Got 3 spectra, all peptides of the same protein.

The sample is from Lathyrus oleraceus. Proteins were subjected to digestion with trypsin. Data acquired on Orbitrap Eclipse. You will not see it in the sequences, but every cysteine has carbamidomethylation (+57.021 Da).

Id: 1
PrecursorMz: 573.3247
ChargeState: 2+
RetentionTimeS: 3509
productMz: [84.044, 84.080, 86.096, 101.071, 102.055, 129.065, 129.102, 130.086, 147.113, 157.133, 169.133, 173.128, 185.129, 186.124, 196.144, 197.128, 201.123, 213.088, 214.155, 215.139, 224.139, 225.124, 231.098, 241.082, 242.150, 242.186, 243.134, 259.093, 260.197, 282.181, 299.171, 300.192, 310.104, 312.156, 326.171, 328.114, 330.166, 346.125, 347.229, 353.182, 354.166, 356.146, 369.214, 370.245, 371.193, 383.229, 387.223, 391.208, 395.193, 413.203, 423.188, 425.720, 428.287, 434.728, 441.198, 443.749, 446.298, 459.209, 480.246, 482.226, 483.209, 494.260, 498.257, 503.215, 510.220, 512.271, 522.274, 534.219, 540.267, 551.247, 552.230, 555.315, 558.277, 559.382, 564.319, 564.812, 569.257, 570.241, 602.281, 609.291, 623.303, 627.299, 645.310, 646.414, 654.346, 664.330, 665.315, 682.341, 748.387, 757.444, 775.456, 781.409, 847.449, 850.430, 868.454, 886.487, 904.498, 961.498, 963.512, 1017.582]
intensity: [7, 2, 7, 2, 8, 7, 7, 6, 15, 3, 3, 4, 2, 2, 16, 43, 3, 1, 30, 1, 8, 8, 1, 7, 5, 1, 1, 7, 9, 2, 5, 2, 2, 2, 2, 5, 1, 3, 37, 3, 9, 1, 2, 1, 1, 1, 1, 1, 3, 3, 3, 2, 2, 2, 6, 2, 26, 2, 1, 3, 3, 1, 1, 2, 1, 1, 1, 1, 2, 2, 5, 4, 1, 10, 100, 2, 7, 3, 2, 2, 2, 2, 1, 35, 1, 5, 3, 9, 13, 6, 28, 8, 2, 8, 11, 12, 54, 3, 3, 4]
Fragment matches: y1 = 147.113, y2 = 260.197, y3 = 347.229, y4 = 446.298, y5 = 559.382, y6 = 646.414, y7 = 775.456, y8 = 904.498, y9 = 1017.582, b2 = 242.150, b3 = 371.193, y1-H2O = 129.102, y1-NH3 = 130.086, y2-H2O = 242.186, y4-H2O = 428.287, y7-H2O = 757.444, y8-H2O = 886.487, y8-H2O(2+) = 443.749, b2-H2O = 224.139, b2-NH3 = 225.124, b3-H2O = 353.182, b3-NH3 = 354.166, b4-H2O = 482.226, b4-NH3 = 483.209, b5-H2O = 569.257, b5-NH3 = 570.241, b6-H2O = 682.341, b7-H2O = 781.409, a1 = 101.071, a2 = 214.155, p-H2O(2+) = 564.319, p-NH3(2+) = 564.812, internal SI-CO = 173.128, internal SI = 201.123, internal IE-CO = 215.139, internal EE-CO = 231.098, internal EE-H2O = 241.082, internal IE = 243.134, internal EE = 259.093, internal SIV-H2O = 282.181, internal SIV = 300.192, internal ESI-H2O = 312.156, internal EES-H2O = 328.114, internal ESI = 330.166, internal EES = 346.125, internal SIVS = 387.223, internal IEES = 459.209, immonium E-H2O = 84.044, immonium K-NH3 = 84.080, immonium L/I = 86.096, immonium E = 102.055
Top hit: QIEESIVSLK
Probability correct: 99%

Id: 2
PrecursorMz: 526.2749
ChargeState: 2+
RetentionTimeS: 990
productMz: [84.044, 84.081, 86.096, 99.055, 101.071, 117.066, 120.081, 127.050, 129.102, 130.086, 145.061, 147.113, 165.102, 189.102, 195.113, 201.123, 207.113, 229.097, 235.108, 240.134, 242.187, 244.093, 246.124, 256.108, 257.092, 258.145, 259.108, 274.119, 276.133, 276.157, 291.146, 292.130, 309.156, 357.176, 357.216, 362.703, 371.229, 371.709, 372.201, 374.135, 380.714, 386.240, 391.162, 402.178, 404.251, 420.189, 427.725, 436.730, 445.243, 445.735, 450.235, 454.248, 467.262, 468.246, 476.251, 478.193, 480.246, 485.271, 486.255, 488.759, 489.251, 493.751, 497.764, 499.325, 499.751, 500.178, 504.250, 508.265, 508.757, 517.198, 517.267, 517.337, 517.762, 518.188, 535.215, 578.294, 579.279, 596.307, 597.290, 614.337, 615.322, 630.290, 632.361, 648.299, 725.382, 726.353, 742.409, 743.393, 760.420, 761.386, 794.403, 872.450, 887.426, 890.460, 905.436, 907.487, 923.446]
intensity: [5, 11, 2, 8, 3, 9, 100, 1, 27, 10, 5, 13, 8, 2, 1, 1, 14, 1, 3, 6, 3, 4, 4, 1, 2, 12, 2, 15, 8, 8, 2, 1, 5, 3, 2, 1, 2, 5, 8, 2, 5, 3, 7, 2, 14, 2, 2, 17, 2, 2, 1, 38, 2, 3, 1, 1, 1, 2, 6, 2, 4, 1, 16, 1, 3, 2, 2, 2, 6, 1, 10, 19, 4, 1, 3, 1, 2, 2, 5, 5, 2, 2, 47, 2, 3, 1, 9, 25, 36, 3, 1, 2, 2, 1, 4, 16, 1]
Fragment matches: y1 = 147.113, y2 = 276.157, y3 = 404.251, y4 = 517.337, y5 = 632.361, y6 = 760.420, y6(2+) = 380.714, y7 = 907.487, y7(2+) = 454.248, y8(2+) = 497.764, b2 = 145.061, b3 = 292.130, b4 = 420.189, b5 = 535.215, b6 = 648.299, b8 = 905.436, y1-H2O = 129.102, y1-NH3 = 130.086, y2-H2O = 258.145, y3-H2O = 386.240, y4-H2O = 499.325, y6-H2O = 742.409, y6-NH3 = 743.393, y6-H2O(2+) = 371.709, y6-NH3(2+) = 372.201, y7-NH3 = 890.460, y7-H2O(2+) = 445.243, y7-NH3(2+) = 445.735, y8-H2O(2+) = 488.759, y8-NH3(2+) = 489.251, b2-H2O = 127.050, b3-H2O = 274.119, b4-H2O = 402.178, b5-NH3 = 518.188, b6-H2O = 630.290, b8-H2O = 887.426, a2 = 117.066, p-H2O(2+) = 517.267, p-NH3(2+) = 517.762, internal SF-CO = 207.113, internal SF = 235.108, internal LK = 242.187, internal QD = 244.093, internal FQ = 276.133, internal QDL = 357.176, internal DLK = 357.216, internal LKE = 371.229, internal FQD = 391.162, internal SFQD = 478.193, internal QDLK = 485.271, internal DLKE = 486.255, immonium E-H2O = 84.044, immonium K-NH3 = 84.081, immonium L/I = 86.096, immonium Q = 101.071, immonium F = 120.081
Top hit: GSFQDLKEK
Probability correct: 99%

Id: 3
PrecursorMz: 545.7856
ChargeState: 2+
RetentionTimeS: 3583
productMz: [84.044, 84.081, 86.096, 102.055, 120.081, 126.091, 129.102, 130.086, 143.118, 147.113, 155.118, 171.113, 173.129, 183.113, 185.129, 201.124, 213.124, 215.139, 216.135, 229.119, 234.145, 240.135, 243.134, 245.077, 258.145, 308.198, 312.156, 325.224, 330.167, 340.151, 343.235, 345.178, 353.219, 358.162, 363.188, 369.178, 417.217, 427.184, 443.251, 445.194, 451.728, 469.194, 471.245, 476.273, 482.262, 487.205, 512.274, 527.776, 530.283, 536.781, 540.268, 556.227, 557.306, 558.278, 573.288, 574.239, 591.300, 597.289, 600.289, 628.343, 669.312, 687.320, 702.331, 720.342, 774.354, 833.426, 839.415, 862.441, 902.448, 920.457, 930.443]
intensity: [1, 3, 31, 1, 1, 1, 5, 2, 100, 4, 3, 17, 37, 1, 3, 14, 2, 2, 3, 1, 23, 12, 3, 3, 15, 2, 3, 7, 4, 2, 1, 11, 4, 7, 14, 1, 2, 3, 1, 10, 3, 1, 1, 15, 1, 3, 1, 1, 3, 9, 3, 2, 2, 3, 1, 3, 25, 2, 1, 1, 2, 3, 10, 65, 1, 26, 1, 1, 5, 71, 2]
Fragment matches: y1 = 147.113, y2 = 234.145, y3 = 363.188, y4 = 476.273, y5 = 591.300, y6 = 720.342, y7 = 833.426, y7(2+) = 417.217, y8 = 920.457, b2 = 171.113, b3 = 258.145, y1-H2O = 129.102, y1-NH3 = 130.086, y2-H2O = 216.135, y3-H2O = 345.178, y5-H2O = 573.288, y6-H2O = 702.331, y8-H2O = 902.448, y8-H2O(2+) = 451.728, b3-H2O = 240.135, b4-H2O = 353.219, b5-H2O = 482.262, b6-H2O = 597.289, b8-H2O = 839.415, a2 = 143.118, p-H2O(2+) = 536.781, internal LS-CO = 173.129, internal LS-H2O = 183.113, internal LS = 201.124, internal LE-CO = 215.139, internal DI = 229.119, internal LE = 243.134, internal ED = 245.077, internal SLE-H2O = 312.156, internal SLE = 330.167, internal LED-H2O = 340.151, internal LED = 358.162, internal LSLE = 443.251, internal SLED = 445.194, internal LEDI = 471.245, internal EDIE = 487.205, immonium E-H2O = 84.044, immonium K-NH3 = 84.081, immonium L/I = 86.096, immonium E = 102.055
Top hit: GLSLEDIESK
Probability correct: 99%

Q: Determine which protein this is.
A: Major facilitator superfamily (MFS) profile domain-containing protein (KIW84_075686, A0A9D4VW02, Pisum sativum).

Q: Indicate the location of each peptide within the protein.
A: GSFQDLKEK (292-300), QIEESIVSLK (321-330), GLSLEDIESK (540-549).

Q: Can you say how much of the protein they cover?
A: A total of 29 of 552 residues (5%).